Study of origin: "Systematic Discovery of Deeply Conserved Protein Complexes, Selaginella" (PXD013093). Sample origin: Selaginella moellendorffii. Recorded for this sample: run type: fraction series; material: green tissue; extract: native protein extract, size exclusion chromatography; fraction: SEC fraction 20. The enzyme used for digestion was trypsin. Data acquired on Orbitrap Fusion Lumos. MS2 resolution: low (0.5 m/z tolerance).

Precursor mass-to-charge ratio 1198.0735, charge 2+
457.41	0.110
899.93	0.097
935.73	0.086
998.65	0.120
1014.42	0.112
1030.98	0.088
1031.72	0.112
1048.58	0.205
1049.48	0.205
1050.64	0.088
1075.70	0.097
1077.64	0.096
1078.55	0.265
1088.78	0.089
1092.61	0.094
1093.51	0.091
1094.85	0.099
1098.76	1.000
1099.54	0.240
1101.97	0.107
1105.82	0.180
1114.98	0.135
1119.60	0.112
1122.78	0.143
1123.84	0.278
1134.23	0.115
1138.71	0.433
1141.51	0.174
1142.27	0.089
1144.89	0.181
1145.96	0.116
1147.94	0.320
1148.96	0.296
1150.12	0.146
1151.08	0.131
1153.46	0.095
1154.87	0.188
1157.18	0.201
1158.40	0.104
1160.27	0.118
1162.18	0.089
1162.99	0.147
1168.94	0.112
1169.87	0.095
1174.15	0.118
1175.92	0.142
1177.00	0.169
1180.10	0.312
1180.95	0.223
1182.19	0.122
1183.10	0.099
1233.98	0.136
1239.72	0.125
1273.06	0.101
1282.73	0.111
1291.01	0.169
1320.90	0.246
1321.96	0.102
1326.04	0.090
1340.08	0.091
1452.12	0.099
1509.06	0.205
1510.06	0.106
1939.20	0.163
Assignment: SSANVEDLAGMSGAGLYDSIPNVK
Estimated confidence: high
Modifications: none
Theoretical neutral mass: 2394.1373 Da
Error: -2.0 ppm
Bond coverage: 9 of 23
Neutral mass: 2394.132 Da
Fragment ions:
y4	457.41
y8	935.73
y10	1105.82
y11	1177.00
y12	1233.98
y13	1320.90
y14	1452.12
y15	1509.06
y23^2+	1154.87
b11	1075.70
b12	1162.99
b14	1291.01
b20	1939.20
y10-NH3	1088.78
b12-H2O	1144.89
b12-H2O M+1	1145.96
y13 M+1	1321.96
y15 M+1	1510.06